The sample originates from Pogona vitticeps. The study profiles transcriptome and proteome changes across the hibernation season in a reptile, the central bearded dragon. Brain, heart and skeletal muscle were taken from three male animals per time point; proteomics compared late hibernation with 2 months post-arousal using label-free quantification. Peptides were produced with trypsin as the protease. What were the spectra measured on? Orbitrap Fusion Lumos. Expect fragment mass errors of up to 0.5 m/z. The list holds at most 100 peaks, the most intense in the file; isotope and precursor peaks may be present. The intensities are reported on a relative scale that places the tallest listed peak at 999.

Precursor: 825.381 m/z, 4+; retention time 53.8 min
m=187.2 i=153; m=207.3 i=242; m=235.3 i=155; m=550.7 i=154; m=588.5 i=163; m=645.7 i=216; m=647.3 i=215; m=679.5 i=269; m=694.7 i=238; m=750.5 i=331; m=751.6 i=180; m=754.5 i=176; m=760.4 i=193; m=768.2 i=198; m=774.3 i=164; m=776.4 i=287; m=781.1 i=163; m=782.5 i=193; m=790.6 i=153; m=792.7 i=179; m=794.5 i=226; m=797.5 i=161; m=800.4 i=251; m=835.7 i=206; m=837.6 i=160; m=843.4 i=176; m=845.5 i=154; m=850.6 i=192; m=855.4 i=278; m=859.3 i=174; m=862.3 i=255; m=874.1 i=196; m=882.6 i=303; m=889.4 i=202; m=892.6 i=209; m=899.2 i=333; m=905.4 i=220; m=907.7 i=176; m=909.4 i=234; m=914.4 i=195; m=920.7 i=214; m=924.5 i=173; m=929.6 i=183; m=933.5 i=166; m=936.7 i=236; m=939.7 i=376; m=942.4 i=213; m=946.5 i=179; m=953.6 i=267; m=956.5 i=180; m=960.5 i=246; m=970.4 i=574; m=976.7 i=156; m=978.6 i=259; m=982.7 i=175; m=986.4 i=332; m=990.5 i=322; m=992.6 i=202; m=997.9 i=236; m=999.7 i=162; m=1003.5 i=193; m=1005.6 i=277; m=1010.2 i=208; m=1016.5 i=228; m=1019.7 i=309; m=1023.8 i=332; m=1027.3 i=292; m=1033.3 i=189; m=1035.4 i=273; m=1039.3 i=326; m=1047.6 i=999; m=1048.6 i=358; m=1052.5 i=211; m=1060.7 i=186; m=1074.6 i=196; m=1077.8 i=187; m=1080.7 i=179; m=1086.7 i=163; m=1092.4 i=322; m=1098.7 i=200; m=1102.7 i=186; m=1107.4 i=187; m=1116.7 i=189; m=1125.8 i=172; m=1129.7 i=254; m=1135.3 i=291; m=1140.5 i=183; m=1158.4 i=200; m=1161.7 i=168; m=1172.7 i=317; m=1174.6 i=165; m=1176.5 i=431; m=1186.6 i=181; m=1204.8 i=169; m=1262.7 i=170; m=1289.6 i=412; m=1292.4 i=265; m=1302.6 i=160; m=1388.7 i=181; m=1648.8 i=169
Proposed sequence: SFIYKDTVSYGC[+57.0215]NDPYVLEGPVDSRC[+57.0215]EK, very strong
Calculated monoisotopic mass: 3297.4958 Da
Matched intensity: 25%
Bond coverage: 15 of 27
Species: Pogona vitticeps
Observed mass: 3297.495 Da
Residues whose order the peaks leave open: S1-D6, Y10-G11, P15-Y16, P21-V22, S24-K28
Labelled peaks: 679.5 = y5, 754.5 = b6, 794.5 = y6, 855.4 = b7, 882.6 = y15 2+, 939.7 = y16 2+, 990.5 = y8, 1005.6 = b17 2+, 1019.7 = y17 2+, 1047.6 = y9, 1048.6 = y9 M+1, 1129.7 = y19 2+, 1172.7 = y20 2+, 1176.5 = y10, 1186.6 = b10-H2O, 1289.6 = y11, 1388.7 = y12, 1648.8 = y14